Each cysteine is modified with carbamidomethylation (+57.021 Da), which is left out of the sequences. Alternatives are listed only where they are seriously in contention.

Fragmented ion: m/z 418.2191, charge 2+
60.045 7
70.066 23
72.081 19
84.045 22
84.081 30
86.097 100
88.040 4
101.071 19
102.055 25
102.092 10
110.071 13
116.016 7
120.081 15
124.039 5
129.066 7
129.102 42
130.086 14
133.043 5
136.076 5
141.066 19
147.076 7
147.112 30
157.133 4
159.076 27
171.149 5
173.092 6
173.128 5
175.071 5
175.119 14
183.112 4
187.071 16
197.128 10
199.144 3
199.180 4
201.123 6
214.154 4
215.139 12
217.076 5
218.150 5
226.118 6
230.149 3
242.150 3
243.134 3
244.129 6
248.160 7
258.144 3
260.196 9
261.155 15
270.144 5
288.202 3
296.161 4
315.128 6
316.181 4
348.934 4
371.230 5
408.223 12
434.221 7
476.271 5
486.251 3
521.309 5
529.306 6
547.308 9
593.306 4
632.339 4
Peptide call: GEQIFNK
Probability correct: 98%
Not ruled out: none in contention
Modifications: none | Chemical formula: C37H58N10O12 | Calculated monoisotopic mass: 834.4236 Da | Error: +0.1 ppm | Explained intensity: 55% | Bond coverage: 5 of 6 | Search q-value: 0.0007 | Observed mass: 834.424 Da
Explained peaks: 86.097 [immonium L/I], 129.102 [y1-H2O], 147.112 [y1], 84.081 [immonium K-NH3], 159.076 [a2], 102.055 [immonium E], 84.045 [immonium E-H2O], 101.071 [immonium Q], 187.071 [b2], 120.081 [immonium F], 261.155 [y2], 130.086 [y1-NH3], 408.223 [y3], 244.129 [y2-NH3], 315.128 [b3], 521.309 [y4], 632.339 [y5-NH3]

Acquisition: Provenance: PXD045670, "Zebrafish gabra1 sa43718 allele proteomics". Species: Danio rerio. Experimental condition: material: whole brain homogenate. Digestion of the proteins employed trypsin. Instrument for these spectra: Q Exactive.